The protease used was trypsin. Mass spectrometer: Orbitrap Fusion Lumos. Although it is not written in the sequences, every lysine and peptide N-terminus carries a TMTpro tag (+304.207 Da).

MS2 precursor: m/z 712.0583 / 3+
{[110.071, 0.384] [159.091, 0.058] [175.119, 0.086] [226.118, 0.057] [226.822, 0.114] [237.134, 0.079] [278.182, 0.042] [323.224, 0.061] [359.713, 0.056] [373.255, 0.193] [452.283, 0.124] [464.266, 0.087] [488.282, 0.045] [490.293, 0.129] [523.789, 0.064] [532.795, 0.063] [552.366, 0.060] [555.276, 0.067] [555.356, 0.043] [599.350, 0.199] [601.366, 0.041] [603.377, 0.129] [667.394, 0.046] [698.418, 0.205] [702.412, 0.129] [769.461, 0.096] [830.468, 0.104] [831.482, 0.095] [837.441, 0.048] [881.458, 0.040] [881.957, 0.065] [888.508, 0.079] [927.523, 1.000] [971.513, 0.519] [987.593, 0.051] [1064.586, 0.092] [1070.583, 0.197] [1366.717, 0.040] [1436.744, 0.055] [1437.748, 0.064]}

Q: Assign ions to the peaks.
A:
  110.071 Imm-H
  175.119 y(1)
  226.118 PQ internal
  237.134 VH internal
  373.255 y(3)
  452.283 b(1)
  464.266 y(8)++
  488.282 y(4)
  523.789 y(9)-H2O++
  532.795 y(9)++
  555.276 PQTLD internal
  599.350 b(2)
  601.366 y(5)
  698.418 b(3)
  702.412 y(6)
  769.461 b(4)
  830.468 y(7)
  881.458 b(13)++
  881.957 b(13)++ 13C
  927.523 y(8)
  971.513 b(6)
  1064.586 y(9)
  1070.583 b(7)
  1436.744 y(13)
  1437.748 y(13) 13C

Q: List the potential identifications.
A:
#1 FFVASDVHPQTLDVVR [almost certain]

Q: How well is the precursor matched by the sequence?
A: The calculated m/z equals 712.0587; accordingly, the error equals -0.6 ppm.